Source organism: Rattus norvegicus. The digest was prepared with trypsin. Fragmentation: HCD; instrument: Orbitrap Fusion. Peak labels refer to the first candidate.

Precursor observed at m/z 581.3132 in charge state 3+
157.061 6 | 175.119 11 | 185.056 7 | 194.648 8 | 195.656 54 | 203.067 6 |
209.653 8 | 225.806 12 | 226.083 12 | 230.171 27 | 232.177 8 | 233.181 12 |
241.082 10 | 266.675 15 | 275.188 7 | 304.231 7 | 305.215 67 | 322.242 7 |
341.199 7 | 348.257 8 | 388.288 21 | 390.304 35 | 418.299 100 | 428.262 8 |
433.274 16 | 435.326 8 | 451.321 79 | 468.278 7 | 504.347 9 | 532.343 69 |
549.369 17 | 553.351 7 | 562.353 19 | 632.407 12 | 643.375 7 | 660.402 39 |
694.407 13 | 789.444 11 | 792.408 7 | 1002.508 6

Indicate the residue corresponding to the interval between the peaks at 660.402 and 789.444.
The two peaks differ by 129.042; this matches glutamate (E), residue mass 129.043.

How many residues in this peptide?
It has 10 residues.

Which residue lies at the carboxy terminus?
K (lysine).

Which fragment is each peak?
185.06 → SD-H2O internal
203.07 → SD internal
305.22 → tag ion
390.30 → a1+
418.30 → b1+
451.32 → y1+
504.35 → a2+
532.34 → b2+
562.35 → y2-H2O+
632.41 → a3+
643.38 → b3-NH3+
660.40 → b3+
694.41 → y3+
789.44 → b4+
792.41 → y4-NH3+

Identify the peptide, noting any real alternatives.
(tmtpro)-INQEGSDNEK(tmtpro)
Estimated confidence: 0.99

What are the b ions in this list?
b1, b2, b3 and b4.

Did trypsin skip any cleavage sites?
It has none.

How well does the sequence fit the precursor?
The mass error is +2.2 ppm, as the calculated m/z is 581.3119.